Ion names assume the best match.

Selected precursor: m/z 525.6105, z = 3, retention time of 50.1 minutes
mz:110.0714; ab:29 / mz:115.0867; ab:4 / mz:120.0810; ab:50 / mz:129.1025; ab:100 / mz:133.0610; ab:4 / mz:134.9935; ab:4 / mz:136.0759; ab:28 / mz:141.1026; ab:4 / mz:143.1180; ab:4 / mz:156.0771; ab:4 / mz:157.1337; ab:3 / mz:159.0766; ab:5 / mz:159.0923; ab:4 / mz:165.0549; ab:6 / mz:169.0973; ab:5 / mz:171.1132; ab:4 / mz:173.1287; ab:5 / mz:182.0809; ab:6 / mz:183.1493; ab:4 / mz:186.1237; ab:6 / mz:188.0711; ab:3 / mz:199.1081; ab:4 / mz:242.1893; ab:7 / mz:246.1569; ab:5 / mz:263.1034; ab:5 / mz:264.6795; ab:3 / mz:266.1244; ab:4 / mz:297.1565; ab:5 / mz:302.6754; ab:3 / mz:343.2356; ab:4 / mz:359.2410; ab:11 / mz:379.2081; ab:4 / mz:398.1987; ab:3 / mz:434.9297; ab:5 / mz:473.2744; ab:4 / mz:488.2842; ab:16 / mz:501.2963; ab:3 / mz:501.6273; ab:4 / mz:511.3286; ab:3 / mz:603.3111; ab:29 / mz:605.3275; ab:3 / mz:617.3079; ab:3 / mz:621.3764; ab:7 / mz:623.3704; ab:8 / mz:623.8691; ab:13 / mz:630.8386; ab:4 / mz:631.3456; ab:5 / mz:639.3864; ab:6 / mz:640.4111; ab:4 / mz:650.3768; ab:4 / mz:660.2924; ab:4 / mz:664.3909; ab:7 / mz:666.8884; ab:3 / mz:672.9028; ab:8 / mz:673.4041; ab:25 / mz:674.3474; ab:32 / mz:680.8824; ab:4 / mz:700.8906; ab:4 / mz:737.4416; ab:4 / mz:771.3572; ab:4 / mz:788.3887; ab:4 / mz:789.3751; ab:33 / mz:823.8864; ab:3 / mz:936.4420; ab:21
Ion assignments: 246.1569 [y2] | 359.2410 [y3] | 488.2842 [y4] | 603.3111 [y5] | 674.3474 [y6] | 789.3751 [y7] | 936.4420 [y8] | 242.1893 [b2] | 343.2356 [b3] | 511.3286 [b5] | 639.3864 [b6] | 771.3572 [y7-H2O] | 621.3764 [b6-H2O] | 297.1565 [internal PAQ] | 120.0810 [Imm-F]
Leading candidate: LKTPAQFDADELRA (prob. 0.99)
PTMs: none
Chemical formula: C69H111N19O23
Monoisotopic mass: 1573.8100 Da
Share of listed intensity explained: 38%
Bond coverage: 10 of 13
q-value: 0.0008
Protein's organism: Homo sapiens
Measured neutral mass: 1573.810 Da

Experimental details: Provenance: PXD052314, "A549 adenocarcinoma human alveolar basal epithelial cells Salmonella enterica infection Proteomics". The study's record names Escherichia coli and Homo sapiens. Enzyme field: none; sample not digested. Fragment spectra were generated by HCD and measured on Orbitrap Exploris 480.